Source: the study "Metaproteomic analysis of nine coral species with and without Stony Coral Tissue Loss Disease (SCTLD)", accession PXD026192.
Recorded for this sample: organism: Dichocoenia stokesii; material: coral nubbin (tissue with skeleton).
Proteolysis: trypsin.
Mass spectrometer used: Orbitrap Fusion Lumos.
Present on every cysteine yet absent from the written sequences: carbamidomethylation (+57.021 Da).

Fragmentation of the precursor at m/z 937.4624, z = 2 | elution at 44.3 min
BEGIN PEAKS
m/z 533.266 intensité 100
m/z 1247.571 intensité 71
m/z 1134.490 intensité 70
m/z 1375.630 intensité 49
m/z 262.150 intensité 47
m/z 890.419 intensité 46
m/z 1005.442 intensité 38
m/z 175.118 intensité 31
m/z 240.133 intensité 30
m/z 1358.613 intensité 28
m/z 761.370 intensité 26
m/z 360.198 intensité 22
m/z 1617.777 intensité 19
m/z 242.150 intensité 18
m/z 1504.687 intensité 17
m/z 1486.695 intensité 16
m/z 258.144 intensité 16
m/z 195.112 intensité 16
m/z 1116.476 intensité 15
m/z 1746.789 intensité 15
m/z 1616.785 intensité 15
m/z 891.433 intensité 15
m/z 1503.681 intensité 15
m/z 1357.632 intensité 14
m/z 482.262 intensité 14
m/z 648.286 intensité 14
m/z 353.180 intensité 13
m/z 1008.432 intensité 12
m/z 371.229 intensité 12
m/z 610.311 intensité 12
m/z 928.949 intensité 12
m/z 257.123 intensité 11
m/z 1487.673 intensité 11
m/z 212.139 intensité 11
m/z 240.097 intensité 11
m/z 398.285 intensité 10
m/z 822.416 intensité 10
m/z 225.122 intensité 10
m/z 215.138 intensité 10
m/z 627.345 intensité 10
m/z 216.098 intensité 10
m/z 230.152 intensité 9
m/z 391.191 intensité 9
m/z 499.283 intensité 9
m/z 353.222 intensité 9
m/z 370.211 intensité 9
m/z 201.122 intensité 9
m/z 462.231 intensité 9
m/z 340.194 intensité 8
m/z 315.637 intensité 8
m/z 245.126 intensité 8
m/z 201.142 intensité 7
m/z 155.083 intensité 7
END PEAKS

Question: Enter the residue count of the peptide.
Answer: 16 residues long.

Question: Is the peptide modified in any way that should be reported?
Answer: No modification to report.

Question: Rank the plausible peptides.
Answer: KELQQIEDELDAAESR
P(correct): 99%

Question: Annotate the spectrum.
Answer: y1 = 175.12, y2 = 262.15, y3 = 391.19, y4 = 462.23, y5 = 533.27, y6 = 648.29, y7 = 761.37, y8 = 890.42, y9 = 1005.44, y10 = 1134.49, y11 = 1247.57, y12 = 1375.63, y13 = 1503.68, y14 = 1616.79, b2 = 258.14, b3 = 371.23, b4 = 499.28, b5 = 627.35, y2-NH3 = 245.13, y10-H2O = 1116.48, y12-H2O = 1357.63, y12-NH3 = 1358.61, b2-H2O = 240.13, b3-H2O = 353.22, b4-NH3 = 482.26, b5-NH3 = 610.31, a2 = 230.15, precursor-NH3++ = 928.95, internal LQ = 242.15, internal QQ = 257.12, y13 13C = 1504.69, y14 13C = 1617.78

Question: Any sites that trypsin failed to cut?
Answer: Yes: after K1 (1 in all).

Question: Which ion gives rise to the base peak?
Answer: m/z 533.266 is assigned as y5, that is, the last 5 residues (AAESR), charge 1+.